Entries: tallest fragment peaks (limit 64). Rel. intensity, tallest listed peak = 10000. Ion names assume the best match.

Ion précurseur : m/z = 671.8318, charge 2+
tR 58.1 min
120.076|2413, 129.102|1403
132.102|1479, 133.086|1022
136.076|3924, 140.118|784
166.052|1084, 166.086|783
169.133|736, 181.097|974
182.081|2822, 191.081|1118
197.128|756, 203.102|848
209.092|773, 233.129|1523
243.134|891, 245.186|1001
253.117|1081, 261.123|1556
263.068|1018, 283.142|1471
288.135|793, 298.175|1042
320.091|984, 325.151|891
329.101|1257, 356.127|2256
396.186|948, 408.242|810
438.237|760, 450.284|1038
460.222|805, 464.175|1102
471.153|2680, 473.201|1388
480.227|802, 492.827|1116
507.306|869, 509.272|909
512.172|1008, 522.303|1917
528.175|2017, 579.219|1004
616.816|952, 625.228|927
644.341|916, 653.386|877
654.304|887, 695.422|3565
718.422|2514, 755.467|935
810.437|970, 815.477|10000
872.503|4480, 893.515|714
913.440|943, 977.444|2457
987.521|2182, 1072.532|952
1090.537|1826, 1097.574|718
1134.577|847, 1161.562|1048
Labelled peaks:
136.076,Imm-Y
169.133,int(PV-CO)
181.097,a2
182.081,y1
191.081,b2-H2O
197.128,int(PV)
209.092,b2
253.117,y2
263.068,int(M(+15.99)D)
320.091,int(M(+15.99)DG)
356.127,b3
408.242,y7++
450.284,int(PPVR)
464.175,b5-CH4SO
471.153,b4
480.227,b9-H2O++
522.303,y4
528.175,b5
625.228,b6
718.422,y6
815.477,y7
872.503,y8
977.444,b9
987.521,y9
1072.532,b10-H2O
1090.537,b10
1097.574,b11-CH4SO
1161.562,b11
Possible peptides: {"(-17.03)-QPM(+15.99)DGPPVRIAY": "near certain"}
Formula: C60H91N15O18S
Error: +7.7 ppm
Intensity explained: 57%
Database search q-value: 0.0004
Measured neutral mass: 1341.649 Da
Residues the ladder does not order: Q1-P2, P7-V8

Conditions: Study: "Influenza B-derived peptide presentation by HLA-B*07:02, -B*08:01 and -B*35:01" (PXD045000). In terms of species, the sample is from Homo sapiens. Sample details: strain: C1R.B*35:01; material: B-lymphoblastoid cells; genotype: transfected with HLA-B*35:01; treatment: uninfected; extract: HLA class I peptides immunopurified with W6/32 antibody; fraction: pool 9. There was no protease digestion in this experiment. Acquisition instrument: Q Exactive.